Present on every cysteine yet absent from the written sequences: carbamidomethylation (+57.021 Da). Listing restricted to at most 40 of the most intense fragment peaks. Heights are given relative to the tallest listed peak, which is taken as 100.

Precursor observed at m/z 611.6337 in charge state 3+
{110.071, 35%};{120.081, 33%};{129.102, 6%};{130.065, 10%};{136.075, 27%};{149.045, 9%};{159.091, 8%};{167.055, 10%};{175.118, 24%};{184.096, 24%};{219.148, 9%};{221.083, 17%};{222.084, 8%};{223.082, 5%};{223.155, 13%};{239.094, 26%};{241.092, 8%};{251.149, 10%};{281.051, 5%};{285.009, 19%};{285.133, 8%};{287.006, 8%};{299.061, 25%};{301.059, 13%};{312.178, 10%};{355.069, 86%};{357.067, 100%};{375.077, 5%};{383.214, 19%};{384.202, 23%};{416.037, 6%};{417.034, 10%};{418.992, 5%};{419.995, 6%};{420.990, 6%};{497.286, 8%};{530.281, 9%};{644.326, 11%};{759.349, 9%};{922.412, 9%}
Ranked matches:
- VFHIWK[+100.0160]YDNFAHR - 99%
Modifications: succinylation on K6
Formula: C88H117N23O21
Monoisotopic mass: 1831.8794 Da
Precursor error: -0.1 ppm
Matched intensity: 34%
Bonds covered: 9 of 12
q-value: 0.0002
Measured neutral mass: 1831.879 Da
Peak identities:
mz,ion
110.071,Imm-H
120.081,Imm-F
136.075,Imm-Y
175.118,y1+
384.202,b3+
383.214,y3+
644.326,y5+
312.178,y2+
759.349,y6+
530.281,y4+
219.148,a2+
922.412,y7+
159.091,Imm-W
497.286,b4+

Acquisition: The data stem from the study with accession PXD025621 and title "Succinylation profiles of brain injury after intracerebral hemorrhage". In terms of species, the sample is from Mus musculus. Conditions of this sample: strain: C57BL/6; material: brain tissue; treatment: sham (saline injection); time: 3 days after surgery; extract: succinyllysine-enriched peptides. The protease used was trypsin. MS instrument: Q Exactive HF | fragmentation: HCD.